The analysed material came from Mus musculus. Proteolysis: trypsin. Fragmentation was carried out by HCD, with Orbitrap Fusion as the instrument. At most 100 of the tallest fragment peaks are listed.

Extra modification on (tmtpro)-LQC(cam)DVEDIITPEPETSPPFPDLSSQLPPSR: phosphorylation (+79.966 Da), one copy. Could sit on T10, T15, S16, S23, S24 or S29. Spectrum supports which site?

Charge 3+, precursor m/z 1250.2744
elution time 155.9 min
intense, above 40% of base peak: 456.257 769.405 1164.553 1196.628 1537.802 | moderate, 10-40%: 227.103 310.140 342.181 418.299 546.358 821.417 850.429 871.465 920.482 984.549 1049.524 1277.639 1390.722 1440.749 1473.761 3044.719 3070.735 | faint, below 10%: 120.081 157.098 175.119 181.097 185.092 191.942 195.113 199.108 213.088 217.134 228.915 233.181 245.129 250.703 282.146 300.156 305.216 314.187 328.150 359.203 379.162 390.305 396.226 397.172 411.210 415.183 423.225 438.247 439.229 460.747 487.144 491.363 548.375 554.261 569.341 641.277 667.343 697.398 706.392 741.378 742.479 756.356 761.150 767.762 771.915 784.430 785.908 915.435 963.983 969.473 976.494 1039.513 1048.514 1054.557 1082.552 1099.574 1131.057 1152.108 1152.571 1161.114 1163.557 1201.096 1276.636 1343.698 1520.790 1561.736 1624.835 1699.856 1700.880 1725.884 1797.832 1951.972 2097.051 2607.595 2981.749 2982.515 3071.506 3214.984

Evidence: y18²⁺ at 976.494, y16 at 1725.884 and y18 at 1951.972. Fits T10. Does not fit T15. The fragment evidence, y18²⁺ at 976.494, y15 at 1624.835 and y18 at 1951.972, agrees with T10 but not with S16. T10, not S23, is consistent with y14²⁺ at 769.405, y11 at 1196.628 and y14 at 1537.802. It is on T10, making the peptide (tmtpro)-LQC(cam)DVEDIIT(ph)PEPETSPPFPDLSSQLPPSR.

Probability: 99%
Matched peaks:
imm(F): 120.081
int SP-CO: 157.098
y1: 175.119
int SP: 185.092
int PP: 195.113
int PE-CO: 199.108
int PD: 213.088
int PF-CO: 217.134
int PE: 227.103
int PF: 245.129
int SPP: 282.146
tag ion: 305.216
int PET-H2O: 310.140
int PET: 328.150
y3-NH3: 342.181
y3: 359.203
a1: 390.305
int PETS: 415.183
b1: 418.299
y4-H2O: 438.247
y4-NH3: 439.229
y4: 456.257
b2: 546.358
int PPFPD: 554.261
y5: 569.341
int PEPETS: 641.277
int PPFPDL: 667.343
y6: 697.398
b3: 706.392
y14²⁺: 769.405
y7: 784.430
b4: 821.417
y8: 871.465
b5: 920.482
y18²⁺: 976.494
y9: 984.549
b6: 1049.524
y10-NH3: 1082.552
y10: 1099.574
y21-H3PO4²⁺: 1131.057
b7: 1164.553
y11: 1196.628
b8: 1277.639
y12: 1343.698
b9: 1390.722
y13: 1440.749
b10-H3PO4: 1473.761
y14: 1537.802
y15: 1624.835
b12-H3PO4: 1699.856
y16: 1725.884
b12: 1797.832
y18: 1951.972